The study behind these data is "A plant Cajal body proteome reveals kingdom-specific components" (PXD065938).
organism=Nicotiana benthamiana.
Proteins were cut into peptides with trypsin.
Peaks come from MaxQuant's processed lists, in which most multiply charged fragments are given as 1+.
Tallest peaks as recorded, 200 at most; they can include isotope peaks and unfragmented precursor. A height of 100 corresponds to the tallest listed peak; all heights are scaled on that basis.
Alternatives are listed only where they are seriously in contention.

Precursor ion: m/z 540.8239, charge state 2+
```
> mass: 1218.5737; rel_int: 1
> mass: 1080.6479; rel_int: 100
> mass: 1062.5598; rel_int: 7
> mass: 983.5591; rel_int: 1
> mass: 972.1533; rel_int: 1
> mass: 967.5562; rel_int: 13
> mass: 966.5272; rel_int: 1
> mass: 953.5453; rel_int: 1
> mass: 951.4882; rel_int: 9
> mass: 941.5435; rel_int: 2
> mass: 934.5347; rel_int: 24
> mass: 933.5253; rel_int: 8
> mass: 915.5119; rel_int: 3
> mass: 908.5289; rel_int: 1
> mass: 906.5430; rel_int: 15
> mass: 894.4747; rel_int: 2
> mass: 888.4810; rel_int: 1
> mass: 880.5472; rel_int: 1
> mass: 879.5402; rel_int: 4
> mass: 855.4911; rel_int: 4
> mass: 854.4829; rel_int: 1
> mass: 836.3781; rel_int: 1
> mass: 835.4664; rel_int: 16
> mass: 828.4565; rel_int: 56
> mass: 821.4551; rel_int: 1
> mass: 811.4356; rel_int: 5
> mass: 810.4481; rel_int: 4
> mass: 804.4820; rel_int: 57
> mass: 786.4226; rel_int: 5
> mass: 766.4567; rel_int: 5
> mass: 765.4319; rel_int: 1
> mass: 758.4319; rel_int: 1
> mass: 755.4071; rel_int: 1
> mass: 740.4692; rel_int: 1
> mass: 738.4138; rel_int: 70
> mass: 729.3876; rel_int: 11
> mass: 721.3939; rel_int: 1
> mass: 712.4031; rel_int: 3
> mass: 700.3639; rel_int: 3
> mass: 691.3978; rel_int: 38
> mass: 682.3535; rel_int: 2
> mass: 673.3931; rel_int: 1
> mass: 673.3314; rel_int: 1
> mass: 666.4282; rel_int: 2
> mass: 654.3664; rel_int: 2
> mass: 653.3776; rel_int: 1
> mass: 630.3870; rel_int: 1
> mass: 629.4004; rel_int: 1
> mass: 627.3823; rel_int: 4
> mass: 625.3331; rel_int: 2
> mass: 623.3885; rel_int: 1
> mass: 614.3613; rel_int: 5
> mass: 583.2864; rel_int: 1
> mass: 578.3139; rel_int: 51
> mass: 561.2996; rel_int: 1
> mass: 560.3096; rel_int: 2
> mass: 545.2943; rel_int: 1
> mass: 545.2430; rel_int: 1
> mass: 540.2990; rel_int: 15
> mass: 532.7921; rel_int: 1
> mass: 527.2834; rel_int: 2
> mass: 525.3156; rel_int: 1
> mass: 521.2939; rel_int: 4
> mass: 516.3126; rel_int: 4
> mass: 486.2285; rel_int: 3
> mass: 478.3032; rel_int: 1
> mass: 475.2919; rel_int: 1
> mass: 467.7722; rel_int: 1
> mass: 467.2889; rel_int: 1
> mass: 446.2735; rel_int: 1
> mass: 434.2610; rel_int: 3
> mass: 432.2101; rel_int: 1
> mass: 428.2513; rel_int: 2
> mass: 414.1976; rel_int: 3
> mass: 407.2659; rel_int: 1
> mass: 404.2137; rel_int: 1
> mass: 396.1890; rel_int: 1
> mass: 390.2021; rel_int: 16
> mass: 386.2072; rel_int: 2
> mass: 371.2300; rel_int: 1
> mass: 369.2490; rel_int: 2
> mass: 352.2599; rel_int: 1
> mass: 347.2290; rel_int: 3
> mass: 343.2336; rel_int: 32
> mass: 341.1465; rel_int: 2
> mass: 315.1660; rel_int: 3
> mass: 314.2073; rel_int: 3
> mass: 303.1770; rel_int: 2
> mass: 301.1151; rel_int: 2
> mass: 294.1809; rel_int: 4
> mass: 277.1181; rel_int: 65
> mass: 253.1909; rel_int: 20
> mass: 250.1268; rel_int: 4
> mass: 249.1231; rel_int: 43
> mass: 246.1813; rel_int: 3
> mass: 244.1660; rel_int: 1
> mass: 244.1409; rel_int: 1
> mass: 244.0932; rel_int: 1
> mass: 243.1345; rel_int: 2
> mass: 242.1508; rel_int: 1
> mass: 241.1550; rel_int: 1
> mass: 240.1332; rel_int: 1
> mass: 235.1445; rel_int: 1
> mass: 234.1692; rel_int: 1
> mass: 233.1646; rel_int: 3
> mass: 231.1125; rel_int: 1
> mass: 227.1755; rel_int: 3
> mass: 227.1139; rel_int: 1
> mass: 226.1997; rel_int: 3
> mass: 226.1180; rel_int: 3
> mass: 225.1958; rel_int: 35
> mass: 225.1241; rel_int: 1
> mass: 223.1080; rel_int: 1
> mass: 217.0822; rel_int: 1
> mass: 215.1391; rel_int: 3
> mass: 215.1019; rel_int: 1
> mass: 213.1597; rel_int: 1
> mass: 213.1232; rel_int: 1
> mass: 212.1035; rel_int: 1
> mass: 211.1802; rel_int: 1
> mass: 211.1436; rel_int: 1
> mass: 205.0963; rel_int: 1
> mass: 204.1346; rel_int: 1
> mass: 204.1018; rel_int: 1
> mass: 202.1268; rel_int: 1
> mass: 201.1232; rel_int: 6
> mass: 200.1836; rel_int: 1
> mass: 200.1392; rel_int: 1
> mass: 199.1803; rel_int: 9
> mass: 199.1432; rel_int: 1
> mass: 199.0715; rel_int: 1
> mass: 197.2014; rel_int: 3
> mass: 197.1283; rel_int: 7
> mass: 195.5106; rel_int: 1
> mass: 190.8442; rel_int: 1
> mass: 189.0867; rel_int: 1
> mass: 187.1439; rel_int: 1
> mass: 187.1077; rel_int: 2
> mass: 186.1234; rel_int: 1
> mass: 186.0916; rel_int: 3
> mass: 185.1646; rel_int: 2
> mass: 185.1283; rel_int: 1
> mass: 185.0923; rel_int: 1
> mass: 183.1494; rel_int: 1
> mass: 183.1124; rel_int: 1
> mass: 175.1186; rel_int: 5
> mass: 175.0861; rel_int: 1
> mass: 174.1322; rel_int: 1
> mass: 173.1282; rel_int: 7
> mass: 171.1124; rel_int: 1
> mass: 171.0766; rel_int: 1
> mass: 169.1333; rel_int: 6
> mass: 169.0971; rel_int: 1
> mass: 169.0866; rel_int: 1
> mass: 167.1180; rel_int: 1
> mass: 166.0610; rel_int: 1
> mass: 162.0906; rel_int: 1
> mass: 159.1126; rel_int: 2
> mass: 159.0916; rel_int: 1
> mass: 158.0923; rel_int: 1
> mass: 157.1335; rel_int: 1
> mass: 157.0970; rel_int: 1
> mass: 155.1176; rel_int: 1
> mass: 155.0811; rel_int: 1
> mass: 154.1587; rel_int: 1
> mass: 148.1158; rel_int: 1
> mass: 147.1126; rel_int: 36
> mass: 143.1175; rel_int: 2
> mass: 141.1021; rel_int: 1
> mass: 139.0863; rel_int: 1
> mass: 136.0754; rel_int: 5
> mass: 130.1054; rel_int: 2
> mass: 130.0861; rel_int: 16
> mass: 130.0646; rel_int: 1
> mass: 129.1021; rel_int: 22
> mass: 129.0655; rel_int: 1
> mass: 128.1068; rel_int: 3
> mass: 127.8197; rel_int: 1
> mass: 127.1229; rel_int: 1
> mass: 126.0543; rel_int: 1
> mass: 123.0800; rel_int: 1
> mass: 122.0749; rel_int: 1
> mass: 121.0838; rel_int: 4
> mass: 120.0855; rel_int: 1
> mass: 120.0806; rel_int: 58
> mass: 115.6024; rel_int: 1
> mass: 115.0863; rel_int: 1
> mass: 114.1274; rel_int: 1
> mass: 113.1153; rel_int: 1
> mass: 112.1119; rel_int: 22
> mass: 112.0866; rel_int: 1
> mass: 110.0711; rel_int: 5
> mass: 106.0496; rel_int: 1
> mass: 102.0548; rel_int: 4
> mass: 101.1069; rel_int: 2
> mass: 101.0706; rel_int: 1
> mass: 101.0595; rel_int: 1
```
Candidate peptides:
1. (+26.02)-ILVDRDPVK: tentative, 55%
Observed mass: 1079.633 Da
Ion assignments:
* 101.1069 = immonium K
* 112.0866 = immonium R-NH3
* 112.1119 = a1
* 113.1153 = a1 iso1
* 129.1021 = y1-H2O
* 130.0861 = y1-NH3
* 130.1054 = y1-H2O iso1
* 147.1126 = y1
* 148.1158 = y1 iso1
* 225.1958 = a2
* 226.1997 = a2 iso1
* 246.1813 = y2
* 253.1909 = b2
* 343.2336 = y3
* 352.2599 = b3
* 467.2889 = b4
* 467.7722 = b8²⁺
* 486.2285 = VDRD internal
* 614.3613 = y5
* 623.3885 = b5
* 721.3939 = b6-NH3
* 729.3876 = y6
* 738.4138 = b6
* 810.4481 = y7-H2O
* 811.4356 = y7-NH3
* 828.4565 = y7
* 835.4664 = b7
* 906.5430 = a8
* 934.5347 = b8
* 941.5435 = y8